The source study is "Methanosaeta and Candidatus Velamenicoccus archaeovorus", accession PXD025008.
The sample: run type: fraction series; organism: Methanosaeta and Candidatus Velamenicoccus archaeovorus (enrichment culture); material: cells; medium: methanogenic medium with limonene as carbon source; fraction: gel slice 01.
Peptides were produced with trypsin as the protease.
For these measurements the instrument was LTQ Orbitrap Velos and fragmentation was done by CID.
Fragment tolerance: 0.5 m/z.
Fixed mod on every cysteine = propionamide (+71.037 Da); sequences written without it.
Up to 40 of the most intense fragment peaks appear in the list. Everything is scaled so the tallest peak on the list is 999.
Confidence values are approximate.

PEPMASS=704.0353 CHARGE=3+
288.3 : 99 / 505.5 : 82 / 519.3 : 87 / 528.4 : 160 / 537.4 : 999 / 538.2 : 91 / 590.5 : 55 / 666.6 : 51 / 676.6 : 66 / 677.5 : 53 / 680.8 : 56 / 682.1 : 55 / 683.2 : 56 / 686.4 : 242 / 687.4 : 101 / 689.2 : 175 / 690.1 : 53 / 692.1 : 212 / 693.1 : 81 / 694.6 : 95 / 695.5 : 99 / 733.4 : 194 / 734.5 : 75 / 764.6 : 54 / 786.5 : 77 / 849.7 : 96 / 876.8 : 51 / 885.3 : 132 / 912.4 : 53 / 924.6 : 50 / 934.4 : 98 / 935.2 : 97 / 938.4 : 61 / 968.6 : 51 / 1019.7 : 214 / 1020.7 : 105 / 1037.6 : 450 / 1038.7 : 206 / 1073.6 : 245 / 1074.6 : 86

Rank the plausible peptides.
ELVAGLFHAVPSGVGSEGDIR, 99%

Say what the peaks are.
y2 = 288.3; b10(2+) = 519.3; y11-H2O(2+) = 528.4; y11(2+) = 537.4; y18(3+) = 590.5; y6 = 676.6; b14(2+) = 689.2; y7 = 733.4; y7 iso1 = 734.5; y15(2+) = 764.6; y17(2+) = 849.7; y18(2+) = 885.3; b19(2+) = 912.4; y19(2+) = 934.4; b9 = 938.4; b20(2+) = 968.6; b10-H2O = 1019.7; b10-H2O iso1 = 1020.7; b10 = 1037.6; b10 iso1 = 1038.7; y11 = 1073.6; y11 iso1 = 1074.6

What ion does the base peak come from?
At m/z 537.4 the ion is y11(2+), which denotes the last 11 residues (PSGVGSEGDIR), charge 2+.